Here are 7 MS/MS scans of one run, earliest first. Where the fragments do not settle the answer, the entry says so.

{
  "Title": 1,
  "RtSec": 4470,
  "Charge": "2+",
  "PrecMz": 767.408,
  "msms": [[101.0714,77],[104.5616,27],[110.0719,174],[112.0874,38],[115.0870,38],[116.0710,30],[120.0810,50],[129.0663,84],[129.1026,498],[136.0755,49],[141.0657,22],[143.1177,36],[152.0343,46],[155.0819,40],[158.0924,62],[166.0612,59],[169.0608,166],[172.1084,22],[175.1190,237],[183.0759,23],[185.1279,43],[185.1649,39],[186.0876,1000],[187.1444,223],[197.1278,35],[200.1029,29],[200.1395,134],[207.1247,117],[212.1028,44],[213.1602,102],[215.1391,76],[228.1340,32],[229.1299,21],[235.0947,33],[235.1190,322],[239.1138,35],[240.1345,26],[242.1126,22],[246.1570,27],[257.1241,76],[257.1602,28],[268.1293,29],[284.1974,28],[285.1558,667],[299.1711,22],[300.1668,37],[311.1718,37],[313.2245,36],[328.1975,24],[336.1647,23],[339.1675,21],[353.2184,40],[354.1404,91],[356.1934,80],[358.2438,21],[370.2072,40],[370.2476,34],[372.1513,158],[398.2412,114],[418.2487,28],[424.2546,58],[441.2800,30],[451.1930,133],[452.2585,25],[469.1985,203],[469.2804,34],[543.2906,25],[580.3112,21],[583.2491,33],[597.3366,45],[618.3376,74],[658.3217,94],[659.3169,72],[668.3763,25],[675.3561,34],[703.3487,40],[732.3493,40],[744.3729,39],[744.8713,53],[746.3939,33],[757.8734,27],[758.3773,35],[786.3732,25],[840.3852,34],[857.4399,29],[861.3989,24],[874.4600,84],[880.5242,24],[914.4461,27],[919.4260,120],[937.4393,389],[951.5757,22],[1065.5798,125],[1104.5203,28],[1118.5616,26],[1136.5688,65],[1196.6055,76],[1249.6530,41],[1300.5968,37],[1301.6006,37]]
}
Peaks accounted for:
y2 +TD: 235.0947
y3 +H: 372.1513
y4 +P: 469.1985
y5 +N: 583.2491
y8 +GSI: 840.3852
y9 +P: 937.4393
y11 +AK: 1136.5688
y12 +L: 1249.6530
b2 +GQ: 186.0876
b3 +V: 285.1558
b4 +L: 398.2412
b5 +A: 469.2804
b10: 951.5757
y3-H2O: 354.1404
y4-H2O: 451.1930
y9-H2O: 919.4260
y11-H2O: 1118.5616
b2-NH3: 169.0608
b3-NH3: 268.1293
a2: 158.0924
a3: 257.1602
a4: 370.2476
a5: 441.2800
int(PG): 155.0819
int(LA): 185.1279
int(VL-CO): 185.1649
int(AK): 200.1395
int(PH-CO): 207.1247
int(NP): 212.1028
int(VL): 213.1602
int(QV): 228.1340
int(PH): 235.1190
int(HT): 239.1138
int(PGS): 242.1126
int(VLA): 284.1974
int(LAK): 313.2245
int(PHT): 336.1647
int(KPGS): 370.2072
immonium Q: 101.0714
immonium H: 110.0719
Peptide: GQVLAKPGSINPHTD - near certain
Share of listed intensity explained: 59%

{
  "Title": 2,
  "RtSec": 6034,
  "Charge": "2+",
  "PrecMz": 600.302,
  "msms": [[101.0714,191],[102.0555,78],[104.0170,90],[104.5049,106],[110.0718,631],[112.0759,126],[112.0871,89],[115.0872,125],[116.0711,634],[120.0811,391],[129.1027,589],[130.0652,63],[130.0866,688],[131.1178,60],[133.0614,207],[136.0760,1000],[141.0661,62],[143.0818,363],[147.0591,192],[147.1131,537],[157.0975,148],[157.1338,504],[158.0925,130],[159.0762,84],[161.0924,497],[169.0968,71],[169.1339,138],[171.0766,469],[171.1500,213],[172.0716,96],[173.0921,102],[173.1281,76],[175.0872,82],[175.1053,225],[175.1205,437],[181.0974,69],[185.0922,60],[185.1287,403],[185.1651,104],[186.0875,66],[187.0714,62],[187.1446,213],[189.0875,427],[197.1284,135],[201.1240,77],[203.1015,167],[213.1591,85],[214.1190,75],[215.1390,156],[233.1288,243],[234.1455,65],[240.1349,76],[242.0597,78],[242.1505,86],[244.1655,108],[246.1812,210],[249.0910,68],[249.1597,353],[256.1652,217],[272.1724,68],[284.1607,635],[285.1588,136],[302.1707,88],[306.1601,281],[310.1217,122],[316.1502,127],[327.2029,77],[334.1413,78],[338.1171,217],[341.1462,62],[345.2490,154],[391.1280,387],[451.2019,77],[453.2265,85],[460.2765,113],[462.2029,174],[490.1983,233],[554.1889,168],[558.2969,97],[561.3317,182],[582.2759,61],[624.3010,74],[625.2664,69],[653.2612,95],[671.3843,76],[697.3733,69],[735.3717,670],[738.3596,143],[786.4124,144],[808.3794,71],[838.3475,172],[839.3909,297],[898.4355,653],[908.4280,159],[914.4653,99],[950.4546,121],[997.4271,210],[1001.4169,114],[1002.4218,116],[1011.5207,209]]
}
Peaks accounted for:
y1 +K: 147.1131
y2 +V: 246.1812
y3 +V: 345.2490
y4 +D: 460.2765
y6 +C[Propionamide]T: 735.3717
y7 +Y: 898.4355
y8 +L: 1011.5207
b2 +ST: 189.0875
b3 +L: 302.1707
y1-H2O: 129.1027
y1-NH3: 130.0866
b2-H2O: 171.0766
b3-H2O: 284.1607
a2: 161.0924
int(TDV): 316.1502
int(C[Propionamide]TD): 391.1280
int(LYC[Propionamide]): 451.2019
int(C[Propionamide]TDV): 490.1983
int(YC[Propionamide]TD): 554.1889
immonium Y: 136.0760
Peptide: STLYC[Propionamide]TDVVK - likely

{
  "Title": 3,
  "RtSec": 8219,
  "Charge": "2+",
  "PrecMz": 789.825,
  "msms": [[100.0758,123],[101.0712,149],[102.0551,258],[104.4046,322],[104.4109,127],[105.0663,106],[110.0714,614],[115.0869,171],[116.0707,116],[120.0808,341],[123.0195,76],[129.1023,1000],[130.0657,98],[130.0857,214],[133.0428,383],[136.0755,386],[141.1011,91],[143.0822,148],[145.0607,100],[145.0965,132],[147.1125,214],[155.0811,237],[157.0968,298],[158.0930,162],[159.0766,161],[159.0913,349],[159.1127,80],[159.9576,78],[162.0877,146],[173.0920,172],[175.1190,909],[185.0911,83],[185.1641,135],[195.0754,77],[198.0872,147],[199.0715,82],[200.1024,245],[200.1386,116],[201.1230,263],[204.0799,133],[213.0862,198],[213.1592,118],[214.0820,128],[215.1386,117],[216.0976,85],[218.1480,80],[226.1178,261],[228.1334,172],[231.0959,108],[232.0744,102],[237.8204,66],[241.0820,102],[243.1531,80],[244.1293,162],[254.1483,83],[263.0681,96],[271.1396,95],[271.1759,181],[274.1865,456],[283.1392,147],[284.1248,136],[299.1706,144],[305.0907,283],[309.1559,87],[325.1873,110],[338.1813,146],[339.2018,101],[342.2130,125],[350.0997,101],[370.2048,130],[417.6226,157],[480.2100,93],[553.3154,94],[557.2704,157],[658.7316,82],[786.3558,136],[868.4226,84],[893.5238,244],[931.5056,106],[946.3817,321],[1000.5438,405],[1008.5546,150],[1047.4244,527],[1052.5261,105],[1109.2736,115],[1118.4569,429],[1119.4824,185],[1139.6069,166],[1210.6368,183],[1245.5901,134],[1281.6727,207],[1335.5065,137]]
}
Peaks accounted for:
y1 +R: 175.1190
y2 +Y: 338.1813
y6: 786.3558
y7 +C[Carbamidomethyl]: 946.3817
y8 +T: 1047.4244
y9 +A: 1118.4569
y11 +GC[Carbamidomethyl]: 1335.5065
b2 +GV: 157.0968
b3 +S: 244.1293
y1-NH3: 158.0930
b3-H2O: 226.1178
b4-H2O: 283.1392
a2: 129.1023
int(SGC[Carbamidomethyl]): 305.0907
immonium F: 120.0808
immonium C(cam): 133.0428
immonium Y: 136.0755
Peptide: GVSGC[Carbamidomethyl]ATC[Carbamidomethyl]D[Dehydrated]GFFYR - very likely
Share of listed intensity explained: 35%

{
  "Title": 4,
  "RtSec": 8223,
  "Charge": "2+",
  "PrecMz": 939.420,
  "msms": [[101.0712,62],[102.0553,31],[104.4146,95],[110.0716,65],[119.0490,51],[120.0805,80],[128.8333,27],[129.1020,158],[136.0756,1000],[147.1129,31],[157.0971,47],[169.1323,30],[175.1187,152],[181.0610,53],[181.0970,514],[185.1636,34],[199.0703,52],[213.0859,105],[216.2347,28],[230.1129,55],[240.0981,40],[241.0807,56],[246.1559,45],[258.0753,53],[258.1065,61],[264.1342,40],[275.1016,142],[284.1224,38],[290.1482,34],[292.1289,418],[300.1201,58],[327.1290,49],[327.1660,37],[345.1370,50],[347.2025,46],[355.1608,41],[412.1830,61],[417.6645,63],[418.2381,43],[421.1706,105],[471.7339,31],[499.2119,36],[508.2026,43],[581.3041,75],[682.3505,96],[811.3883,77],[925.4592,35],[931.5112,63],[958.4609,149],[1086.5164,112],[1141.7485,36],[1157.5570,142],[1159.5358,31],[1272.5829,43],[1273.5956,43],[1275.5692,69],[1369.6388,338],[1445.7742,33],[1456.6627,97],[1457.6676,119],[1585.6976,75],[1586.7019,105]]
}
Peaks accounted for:
y1 +R: 175.1187
y2 +A: 246.1559
y3 +T: 347.2025
y4 +A: 418.2381
y5 +Y: 581.3041
y6 +T: 682.3505
y7 +E: 811.3883
y8 +F: 958.4609
y9 +Q: 1086.5164
y10 +A: 1157.5570
y11 +D: 1272.5829
y12 +P: 1369.6388
y13 +S: 1456.6627
y14 +E: 1585.6976
b2 +YQ: 292.1289
b3 +E: 421.1706
b4 +S: 508.2026
b2-NH3: 275.1016
a2: 264.1342
int(PD): 213.0859
int(QE-CO): 230.1129
int(QE-H2O): 240.0981
int(QE): 258.1065
int(PDA): 284.1224
int(SPD): 300.1201
int(QES-H2O): 327.1290
int(QES): 345.1370
int(PDAQ): 412.1830
immonium Q: 101.0712
immonium E: 102.0553
immonium F: 120.0805
immonium Y: 136.0756
y11 M+1: 1273.5956
y13 M+1: 1457.6676
y14 M+1: 1586.7019
Peptide: YQESPDAQFETYATAR isolated at M+1 - near certain
Share of listed intensity explained: 70%

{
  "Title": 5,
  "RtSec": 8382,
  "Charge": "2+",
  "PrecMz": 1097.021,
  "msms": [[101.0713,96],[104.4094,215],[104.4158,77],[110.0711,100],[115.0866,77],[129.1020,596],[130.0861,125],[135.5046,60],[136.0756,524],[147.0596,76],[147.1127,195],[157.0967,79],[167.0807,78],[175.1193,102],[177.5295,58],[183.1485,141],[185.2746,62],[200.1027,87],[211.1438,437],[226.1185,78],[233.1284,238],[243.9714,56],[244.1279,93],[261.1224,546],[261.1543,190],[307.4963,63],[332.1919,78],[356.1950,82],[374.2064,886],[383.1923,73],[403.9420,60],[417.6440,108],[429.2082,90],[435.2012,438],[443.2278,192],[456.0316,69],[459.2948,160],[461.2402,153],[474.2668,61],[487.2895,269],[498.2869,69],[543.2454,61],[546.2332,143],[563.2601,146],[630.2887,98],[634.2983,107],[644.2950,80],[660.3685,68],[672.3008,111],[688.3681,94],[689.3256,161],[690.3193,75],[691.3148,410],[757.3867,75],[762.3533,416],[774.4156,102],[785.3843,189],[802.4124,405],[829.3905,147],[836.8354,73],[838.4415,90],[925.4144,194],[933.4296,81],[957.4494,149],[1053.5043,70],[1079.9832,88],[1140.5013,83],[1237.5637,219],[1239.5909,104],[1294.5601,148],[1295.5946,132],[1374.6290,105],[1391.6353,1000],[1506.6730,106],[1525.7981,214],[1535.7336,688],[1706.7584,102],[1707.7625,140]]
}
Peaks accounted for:
y1 +K: 147.1127
y2 +N: 261.1543
y3 +C[Propionamide]: 435.2012
y4 +Q: 563.2601
y5 +A: 634.2983
y6 +G: 691.3148
y7 +A: 762.3533
y8 +Y: 925.4144
y10 +SQ: 1140.5013
y11 +P: 1237.5637
y13 +PG: 1391.6353
y16 +SNN: 1706.7584
b2 +IP: 211.1438
b3 +Y: 374.2064
b4 +L: 487.2895
b6 +SN: 688.3681
b7 +N: 802.4124
y1-H2O: 129.1020
y1-NH3: 130.0861
y2-NH3: 244.1279
y4-NH3: 546.2332
y13-NH3: 1374.6290
b3-H2O: 356.1950
b7-NH3: 785.3843
a2: 183.1485
a4: 459.2948
a6: 660.3685
a7: 774.4156
int(AQ): 200.1027
int(PY-CO): 233.1284
int(PY): 261.1224
int(LSNN): 429.2082
int(PYLS): 461.2402
int(PGPSQY): 630.2887
int(PYLSNN): 689.3256
immonium Q: 101.0713
immonium Y: 136.0756
y16 M+1: 1707.7625
Peptide: IPYLSNNPGPSQYAGAQC[Propionamide]NK - likely

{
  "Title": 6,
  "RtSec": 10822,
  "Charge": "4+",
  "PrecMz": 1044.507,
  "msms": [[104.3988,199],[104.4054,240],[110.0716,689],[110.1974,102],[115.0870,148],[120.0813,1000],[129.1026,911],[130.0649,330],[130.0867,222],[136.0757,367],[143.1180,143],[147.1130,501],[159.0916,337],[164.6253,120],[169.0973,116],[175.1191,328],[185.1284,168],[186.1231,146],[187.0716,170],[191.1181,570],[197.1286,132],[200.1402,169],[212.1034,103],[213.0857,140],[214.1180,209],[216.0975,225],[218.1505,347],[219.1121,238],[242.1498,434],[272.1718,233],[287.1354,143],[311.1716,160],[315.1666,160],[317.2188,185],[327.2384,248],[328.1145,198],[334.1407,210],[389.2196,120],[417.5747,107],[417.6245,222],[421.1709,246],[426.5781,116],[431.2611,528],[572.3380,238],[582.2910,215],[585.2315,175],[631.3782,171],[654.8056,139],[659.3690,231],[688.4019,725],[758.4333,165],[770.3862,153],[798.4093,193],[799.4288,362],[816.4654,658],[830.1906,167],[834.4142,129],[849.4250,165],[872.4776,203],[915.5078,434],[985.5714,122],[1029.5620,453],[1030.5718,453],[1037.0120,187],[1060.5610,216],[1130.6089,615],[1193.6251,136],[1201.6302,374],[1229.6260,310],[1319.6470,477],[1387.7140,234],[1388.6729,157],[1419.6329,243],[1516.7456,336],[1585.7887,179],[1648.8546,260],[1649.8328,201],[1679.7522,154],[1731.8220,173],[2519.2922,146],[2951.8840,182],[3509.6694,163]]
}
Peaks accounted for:
y1 +K: 147.1130
y2 +A: 218.1505
y3 +V: 317.2188
y4 +N: 431.2611
y6 +SI: 631.3782
y7 +G: 688.4019
y8 +Q: 816.4654
y9 +V: 915.5078
y10 +N: 1029.5620
y11 +T: 1130.6089
y12 +A: 1201.6302
y14 +DA: 1387.7140
y15 +E: 1516.7456
b2 +AF: 219.1121
b3 +D: 334.1407
b4 +S: 421.1709
b11: 1229.6260
b15²⁺: 798.4093
b19²⁺: 1037.0120
y1-H2O: 129.1026
y1-NH3: 130.0867
y2-H2O: 200.1402
y8-NH3: 799.4288
b16-H2O: 1648.8546
b16-NH3: 1649.8328
a2: 191.1181
int(NV-CO): 186.1231
int(DA): 187.0716
int(DP): 213.0857
int(NV): 214.1180
int(TN): 216.0975
int(ATN): 287.1354
int(TNV): 315.1666
int(DPD): 328.1145
int(PDDWA): 585.2315
immonium H: 110.0716
immonium F: 120.0813
immonium Y: 136.0757
immonium W: 159.0916
y10 M+1: 1030.5718
Peptide: AFDSFKPTHVVHSAAAYKDPDDWAEDAATNVQGSINVAK isolated at M+2 - near certain
Share of listed intensity explained: 64%

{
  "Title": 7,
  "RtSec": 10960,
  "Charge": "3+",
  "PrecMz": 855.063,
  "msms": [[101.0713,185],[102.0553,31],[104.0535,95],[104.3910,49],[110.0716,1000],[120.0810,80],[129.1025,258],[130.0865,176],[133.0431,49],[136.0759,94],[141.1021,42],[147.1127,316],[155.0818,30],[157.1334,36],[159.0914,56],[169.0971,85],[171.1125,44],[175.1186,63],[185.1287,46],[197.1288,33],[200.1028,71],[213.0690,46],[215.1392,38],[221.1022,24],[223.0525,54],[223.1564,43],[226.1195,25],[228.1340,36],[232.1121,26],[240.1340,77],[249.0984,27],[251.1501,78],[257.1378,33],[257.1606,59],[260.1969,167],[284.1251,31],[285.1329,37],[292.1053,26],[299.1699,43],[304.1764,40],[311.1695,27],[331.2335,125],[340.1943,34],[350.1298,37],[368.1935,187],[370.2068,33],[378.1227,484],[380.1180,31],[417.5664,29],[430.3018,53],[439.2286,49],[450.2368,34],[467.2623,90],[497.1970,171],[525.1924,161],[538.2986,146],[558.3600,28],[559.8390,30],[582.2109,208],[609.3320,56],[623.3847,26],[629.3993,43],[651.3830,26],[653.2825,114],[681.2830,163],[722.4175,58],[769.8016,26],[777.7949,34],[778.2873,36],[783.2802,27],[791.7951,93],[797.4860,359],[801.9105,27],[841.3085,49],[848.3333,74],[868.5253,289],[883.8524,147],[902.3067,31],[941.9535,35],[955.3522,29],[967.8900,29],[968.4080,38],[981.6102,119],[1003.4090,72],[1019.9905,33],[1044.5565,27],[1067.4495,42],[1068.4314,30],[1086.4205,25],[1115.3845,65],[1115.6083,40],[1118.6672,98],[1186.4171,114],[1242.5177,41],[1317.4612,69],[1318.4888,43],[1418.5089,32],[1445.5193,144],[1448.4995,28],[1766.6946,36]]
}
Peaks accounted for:
y1 +K: 147.1127
y2 +I: 260.1969
y3 +A: 331.2335
y4 +V: 430.3018
y5 +Q: 558.3600
y6 +A: 629.3993
y8 +PA: 797.4860
y9 +A: 868.5253
y10 +L: 981.6102
y11 +H: 1118.6672
y11²⁺: 559.8390
y18²⁺: 941.9535
y20²⁺ +GV: 1019.9905
b3 +C[Pyro-carbamidomethyl]PH: 378.1227
b4 +F: 525.1924
b5 +G: 582.2109
b6 +V: 681.2830
b7 +C[Carbamidomethyl]: 841.3085
b9 +GG: 955.3522
b10 +C[Carbamidomethyl]: 1115.3845
b11 +A: 1186.4171
b12 +M: 1317.4612
b13 +Q: 1445.5193
b14²⁺ +H: 791.7951
b15²⁺ +L: 848.3333
b16 +A: 1766.6946
b16²⁺: 883.8524
b18²⁺ +PA: 967.8900
b19²⁺ +A: 1003.4090
b20²⁺ +Q: 1067.4495
y1-H2O: 129.1025
y1-NH3: 130.0865
b2-H2O: 223.0525
b14-NH3²⁺: 783.2802
a2: 213.0690
a3: 350.1298
a4: 497.1970
a6: 653.2825
int(AP-CO): 141.1021
int(LA-CO): 157.1334
int(AP): 169.0971
int(VA): 171.1125
int(LA): 185.1287
int(AQ): 200.1028
int(HL-CO): 223.1564
int(QV): 228.1340
int(APA): 240.1340
int(HL): 251.1501
int(HF-CO): 257.1378
int(HF): 285.1329
int(AQV): 299.1699
int(APAA): 311.1695
int(PAAQ): 368.1935
int(AAQV): 370.2068
int(PAAQV): 467.2623
int(PAAQVA): 538.2986
immonium Q: 101.0713
immonium M: 104.0535
immonium H: 110.0716
immonium F: 120.0810
immonium C(cam): 133.0431
Peptide: C[Pyro-carbamidomethyl]PHFGVC[Carbamidomethyl]GGC[Carbamidomethyl]AMQHLAPAAQVAIK - likely

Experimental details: Sample species: Bordetella bronchiseptica. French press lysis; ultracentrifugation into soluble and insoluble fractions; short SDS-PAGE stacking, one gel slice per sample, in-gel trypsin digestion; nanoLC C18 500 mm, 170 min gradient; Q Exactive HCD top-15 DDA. Recorded for this sample: material: cells; medium: Stainer-Scholte medium. The proteins had been digested by trypsin. MS instrument: Q Exactive.